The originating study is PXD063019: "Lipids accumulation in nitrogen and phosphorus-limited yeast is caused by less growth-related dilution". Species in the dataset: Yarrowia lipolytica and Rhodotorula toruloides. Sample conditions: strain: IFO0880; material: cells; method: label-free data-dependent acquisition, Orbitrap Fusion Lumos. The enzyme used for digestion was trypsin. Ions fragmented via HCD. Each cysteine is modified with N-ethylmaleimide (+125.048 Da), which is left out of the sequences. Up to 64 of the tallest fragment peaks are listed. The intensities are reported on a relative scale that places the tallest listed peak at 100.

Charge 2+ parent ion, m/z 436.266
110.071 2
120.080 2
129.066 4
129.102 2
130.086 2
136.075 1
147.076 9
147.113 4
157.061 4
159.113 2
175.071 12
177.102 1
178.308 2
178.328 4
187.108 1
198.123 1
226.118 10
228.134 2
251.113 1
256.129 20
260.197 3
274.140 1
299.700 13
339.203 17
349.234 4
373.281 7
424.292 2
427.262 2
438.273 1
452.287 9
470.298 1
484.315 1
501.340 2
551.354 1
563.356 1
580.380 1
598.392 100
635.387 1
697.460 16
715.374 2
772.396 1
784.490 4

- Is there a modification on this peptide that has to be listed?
  No, none.

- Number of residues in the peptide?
  It has 8 residues.

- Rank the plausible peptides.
  SSVPQLLK [near certain, 99%]

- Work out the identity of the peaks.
  y1-H2O	129.102
y1-NH3	130.086
a2	147.076
y1	147.113
b2-H2O	157.061
internal SV-CO	159.113
b2	175.071
internal SV	187.108
internal PQ-CO	198.123
internal PQ	226.118
b3-H2O	256.129
y2	260.197
b3	274.140
y5++	299.700
internal PQL	339.203
y6++	349.234
y3	373.281
precursor-H2O++	427.262
internal VPQL	438.273
internal PQLL	452.287
y4-NH3	484.315
y4	501.340
y5	598.392
y6	697.460
y7	784.490

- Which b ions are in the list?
  b2 and b3.

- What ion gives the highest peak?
  Assignment for m/z 598.392: y5, i.e. the last 5 residues (PQLLK), charge 1+.